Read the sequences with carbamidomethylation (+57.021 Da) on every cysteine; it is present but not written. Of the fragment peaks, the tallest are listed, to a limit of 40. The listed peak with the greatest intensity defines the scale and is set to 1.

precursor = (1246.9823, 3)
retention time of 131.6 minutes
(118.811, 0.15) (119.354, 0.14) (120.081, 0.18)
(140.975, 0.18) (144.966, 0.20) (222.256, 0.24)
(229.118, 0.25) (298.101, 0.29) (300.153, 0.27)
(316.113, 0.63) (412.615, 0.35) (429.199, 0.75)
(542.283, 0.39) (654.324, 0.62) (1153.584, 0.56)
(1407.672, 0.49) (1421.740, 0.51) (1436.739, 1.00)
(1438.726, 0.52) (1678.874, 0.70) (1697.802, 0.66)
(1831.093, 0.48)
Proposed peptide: EADLIVLGPGSLYTSVISNLCVNGISDALIHSDAPK 0.60; else something unlisted 0.40
Observed mass: 3737.925 Da
Ion assignments: b4 at 429.199; b3 at 316.113; y6 at 654.324; y11 at 1153.584; b5 at 542.283; b3-H2O at 298.101; int ADL at 300.153

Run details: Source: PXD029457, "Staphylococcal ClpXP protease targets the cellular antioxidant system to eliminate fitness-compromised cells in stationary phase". The sample derives from Staphylococcus aureus. Cleavage enzyme: trypsin. The measurements were made on Orbitrap Fusion Lumos.